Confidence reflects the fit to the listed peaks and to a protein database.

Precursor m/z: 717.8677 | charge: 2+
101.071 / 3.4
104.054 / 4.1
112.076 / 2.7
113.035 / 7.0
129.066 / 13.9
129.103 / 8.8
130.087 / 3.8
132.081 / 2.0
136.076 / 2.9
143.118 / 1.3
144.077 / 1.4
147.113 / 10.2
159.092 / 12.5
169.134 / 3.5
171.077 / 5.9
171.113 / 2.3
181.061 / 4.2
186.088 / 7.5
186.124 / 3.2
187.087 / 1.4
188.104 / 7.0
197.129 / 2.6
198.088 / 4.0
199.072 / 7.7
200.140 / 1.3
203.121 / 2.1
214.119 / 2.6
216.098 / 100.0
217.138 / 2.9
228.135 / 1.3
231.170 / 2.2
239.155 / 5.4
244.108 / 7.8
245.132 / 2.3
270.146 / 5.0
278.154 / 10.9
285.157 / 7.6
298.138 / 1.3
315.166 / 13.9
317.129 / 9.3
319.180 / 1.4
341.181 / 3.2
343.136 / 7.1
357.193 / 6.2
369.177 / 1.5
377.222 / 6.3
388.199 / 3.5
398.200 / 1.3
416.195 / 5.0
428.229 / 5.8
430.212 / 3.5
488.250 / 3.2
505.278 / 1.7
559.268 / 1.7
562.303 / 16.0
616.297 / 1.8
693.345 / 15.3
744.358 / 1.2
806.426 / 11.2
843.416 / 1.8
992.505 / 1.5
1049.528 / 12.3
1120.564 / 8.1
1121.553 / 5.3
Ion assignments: 147.113 = y1 +K | 278.154 = y2 +M | 377.222 = y3 +V | 505.278 = y4 +Q | 562.303 = y5 +G | 693.345 = y6 +M | 806.426 = y7 +L | 992.505 = y8 +W | 1049.528 = y9 +G | 1120.564 = y10 +A | 216.098 = b2 +TN | 315.166 = b3 +V | 129.103 = y1-H2O | 130.087 = y1-NH3 | 488.250 = y4-NH3 | 198.088 = b2-H2O | 199.072 = b2-NH3 | 298.138 = b3-NH3 | 369.177 = b4-NH3 | 188.104 = a2 | 129.066 = AG internal | 143.118 = VA-CO internal | 171.113 = VA internal | 186.088 = GQ internal | 186.124 = NV-CO internal | 200.140 = QV-CO internal | 214.119 = NV internal | 217.138 = LM-CO internal | 228.135 = QV internal | 244.108 = GW internal | 245.132 = LM internal | 285.157 = NVA internal | 317.129 = MGQ internal | 357.193 = GWL internal | 416.195 = MGQV internal | 428.229 = AGWL internal | 430.212 = LMGQ internal | 101.071 = immonium Q | 104.054 = immonium M | 159.092 = immonium W
Proposed peptide: TNVAGWLMGQVMK [secure, 99%]
Chemical formula: C63H103N17O17S2 | Precursor mass error: +3.4 ppm | Explained intensity: 82% | Bonds covered: 11 of 12 | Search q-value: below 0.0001 | Precursor neutral mass: 1433.721 Da

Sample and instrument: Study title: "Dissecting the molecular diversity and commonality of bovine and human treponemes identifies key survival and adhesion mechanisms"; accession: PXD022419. Sample details: material: cell pellet. The digestion used trypsin. Acquisition was done on Q Exactive.